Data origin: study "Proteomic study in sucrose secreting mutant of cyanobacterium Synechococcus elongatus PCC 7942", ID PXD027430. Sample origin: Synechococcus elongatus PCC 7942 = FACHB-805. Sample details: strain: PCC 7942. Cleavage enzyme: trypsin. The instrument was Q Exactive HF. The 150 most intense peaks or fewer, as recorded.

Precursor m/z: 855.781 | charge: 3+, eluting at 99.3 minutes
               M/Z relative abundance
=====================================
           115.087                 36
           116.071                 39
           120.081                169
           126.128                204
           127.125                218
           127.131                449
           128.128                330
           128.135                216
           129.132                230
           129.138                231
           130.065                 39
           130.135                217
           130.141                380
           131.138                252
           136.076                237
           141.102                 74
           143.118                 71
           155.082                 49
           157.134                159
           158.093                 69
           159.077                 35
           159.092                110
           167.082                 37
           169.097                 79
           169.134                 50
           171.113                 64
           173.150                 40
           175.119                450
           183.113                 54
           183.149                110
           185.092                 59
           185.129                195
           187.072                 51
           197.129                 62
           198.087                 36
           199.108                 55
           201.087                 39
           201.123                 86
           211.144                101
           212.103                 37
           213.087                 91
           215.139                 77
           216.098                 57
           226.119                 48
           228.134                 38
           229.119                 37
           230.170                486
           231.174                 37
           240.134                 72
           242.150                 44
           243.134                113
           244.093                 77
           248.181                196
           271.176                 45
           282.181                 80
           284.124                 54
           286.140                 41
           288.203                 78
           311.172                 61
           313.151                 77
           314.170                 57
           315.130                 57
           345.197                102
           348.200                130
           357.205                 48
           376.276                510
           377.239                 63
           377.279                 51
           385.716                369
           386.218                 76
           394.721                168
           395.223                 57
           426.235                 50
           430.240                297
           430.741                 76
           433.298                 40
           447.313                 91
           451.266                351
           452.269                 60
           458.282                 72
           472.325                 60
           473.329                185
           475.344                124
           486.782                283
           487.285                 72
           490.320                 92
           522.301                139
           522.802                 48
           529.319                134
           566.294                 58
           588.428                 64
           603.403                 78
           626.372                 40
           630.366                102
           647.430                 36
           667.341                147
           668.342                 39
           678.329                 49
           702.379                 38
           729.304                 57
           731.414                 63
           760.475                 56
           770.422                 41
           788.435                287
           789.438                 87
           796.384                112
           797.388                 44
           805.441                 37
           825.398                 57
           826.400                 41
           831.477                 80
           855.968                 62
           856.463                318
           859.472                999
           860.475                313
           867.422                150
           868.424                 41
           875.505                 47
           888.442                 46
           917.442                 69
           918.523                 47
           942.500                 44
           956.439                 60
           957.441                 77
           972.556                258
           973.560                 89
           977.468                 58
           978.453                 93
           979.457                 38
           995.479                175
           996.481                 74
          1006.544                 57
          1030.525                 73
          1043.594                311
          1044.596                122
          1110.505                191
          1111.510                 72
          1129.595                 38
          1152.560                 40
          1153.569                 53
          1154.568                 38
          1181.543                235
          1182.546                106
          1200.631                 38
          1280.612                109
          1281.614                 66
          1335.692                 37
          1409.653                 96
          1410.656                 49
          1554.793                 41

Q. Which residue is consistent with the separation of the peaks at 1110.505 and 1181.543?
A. A gap of 71.038 fits alanine (A), residue mass 71.037.

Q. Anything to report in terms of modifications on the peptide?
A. Yes, the peptide is modified: a TMT 6/10/11-plex tag on the N-terminus.

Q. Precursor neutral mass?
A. 2564.321 Da, where the mass equals 3 times (m/z − 1.00728).

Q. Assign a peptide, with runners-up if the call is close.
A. (+229.16)-DLATTGAIAIEVADQAETDYLR
How sure: near certain, 99%

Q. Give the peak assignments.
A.
ion	m/z
y1	175.12
y2	288.20
y3	451.27
y4	566.29
y5	667.34
y6	796.38
y7	867.42
y8	995.48
y9	1110.51
y10	1181.54
y11	1280.61
y12	1409.65
b1	345.20
b2	458.28
b3	529.32
b4	630.37
b5	731.41
b6	788.44
b7	859.47
b8	972.56
b9	1043.59
y1-NH3	158.09
y2-NH3	271.18
y8-H2O	977.47
y8-NH3	978.45
b6-H2O	770.42
a7	831.48
internal VA-CO	143.12
internal LA-CO	157.13
internal TG	159.08
internal VA	171.11
internal LA	185.13
internal AD	187.07
internal AE	201.09
internal EV-CO	201.12
internal IE-CO	215.14
internal DQ-CO	216.10
internal EV	229.12
internal GAI	242.15
internal IE	243.13
internal DQ	244.09
internal VAD	286.14
internal AIE	314.17
internal ADQ	315.13
immonium Y	136.08
tag ion	230.17
tag reporter	126.13
tag reporter	127.13
tag reporter	127.13
tag reporter	128.13
tag reporter	128.14
tag reporter	129.13
tag reporter	129.14
tag reporter	130.14
tag reporter	130.14
tag reporter	131.14
tag ion M+1	231.17
y3 M+1	452.27
y5 M+1	668.34
b6 M+1	789.44
y6 M+1	797.39
b7 M+1	860.48
y7 M+1	868.42
b8 M+1	973.56
y8-NH3 M+1	979.46
y8 M+1	996.48
b9 M+1	1044.60
y9 M+1	1111.51
y10 M+1	1182.55
y11 M+1	1281.61
y12 M+1	1410.66

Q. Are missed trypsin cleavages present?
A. No missed cleavages.

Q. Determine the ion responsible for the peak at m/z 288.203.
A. The identity of the m/z 288.203 peak is y2: the last 2 residues (LR), charge 1+.